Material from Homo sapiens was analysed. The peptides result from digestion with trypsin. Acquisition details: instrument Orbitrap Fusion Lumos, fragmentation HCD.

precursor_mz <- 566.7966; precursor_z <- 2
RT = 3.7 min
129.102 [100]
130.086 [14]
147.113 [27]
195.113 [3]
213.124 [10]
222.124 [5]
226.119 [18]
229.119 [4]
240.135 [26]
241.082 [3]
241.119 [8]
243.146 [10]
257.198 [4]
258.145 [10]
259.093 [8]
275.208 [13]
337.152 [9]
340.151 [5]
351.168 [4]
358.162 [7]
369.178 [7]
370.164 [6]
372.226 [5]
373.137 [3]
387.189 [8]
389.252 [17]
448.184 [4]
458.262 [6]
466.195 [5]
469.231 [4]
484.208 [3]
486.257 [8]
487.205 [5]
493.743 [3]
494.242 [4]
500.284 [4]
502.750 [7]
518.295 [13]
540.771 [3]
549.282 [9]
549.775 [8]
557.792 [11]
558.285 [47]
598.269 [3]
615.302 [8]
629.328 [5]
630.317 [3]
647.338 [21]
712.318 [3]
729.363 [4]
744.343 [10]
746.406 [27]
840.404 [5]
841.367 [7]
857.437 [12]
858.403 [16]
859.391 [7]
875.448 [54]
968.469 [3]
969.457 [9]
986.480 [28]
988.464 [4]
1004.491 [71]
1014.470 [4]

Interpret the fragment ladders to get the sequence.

The precursor's neutral mass is 1131.579 Da, given m/z 566.7966 and charge 2+.

y fragments, read from the C-terminus, starting with one water and one proton (19.018):
y1 147.113: +128.095 = K
y2 275.208: +128.095 = K
y3 389.252: +114.044 = N
y4 518.295: +129.043 = E
y5 647.338: +129.043 = E
y6 746.406: +99.068 = V
y7 875.448: +129.042 = E
y8 1004.491: +129.043 = E
Last y -> MH+ (whole peptide): 128.09 = K

The b-ion series, read from the N-terminus, with a start of 1.007 (one proton):
b2 258.145: +257.138 = tentatively E + K, or R + T, order unknown
b3 387.189: +129.044 = E
b4 486.257: +99.068 = V
b5 615.302: +129.045 = E
b6 744.343: +129.041 = E
b8 986.480: +242.137 = tentatively E + L/I, or K + N, order unknown
Difference between MH+ less water and the last b ion: 128.10 = K

The match is the peptide KEEVEENKK. Its calculated mass is 1131.577 Da.

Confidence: confident, 99%
Assignments:
129.102 → y1-H2O
1004.491 → y8
875.448 → y7
558.285 → precursor-NH3 2+
986.480 → b8
147.113 → y1
746.406 → y6
240.135 → b2-H2O
647.338 → y5
389.252 → y3
130.086 → y1-NH3
275.208 → y2
518.295 → y4
857.437 → y7-H2O
557.792 → precursor-H2O 2+
258.145 → b2
744.343 → b6
243.146 → internal-NK
969.457 → b8-NH3
241.119 → b2-NH3
387.189 → b3
259.093 → internal-EE
615.302 → b5
486.257 → b4
841.367 → b7-NH3
358.162 → internal-EEV
502.750 → y8 2+
369.178 → b3-H2O
370.164 → b3-NH3
458.262 → a4
340.151 → internal-EEV-H2O
629.328 → y5-H2O
487.205 → internal-EEVE
372.226 → y3-NH3
500.284 → y4-H2O
257.198 → y2-H2O
229.119 → internal-EV
469.231 → b4-NH3
494.242 → b8 2+ isotope
598.269 → b5-NH3
630.317 → y5-NH3
493.743 → b8 2+
373.137 → internal-EEN
968.469 → b8-H2O
241.082 → internal-EE-H2O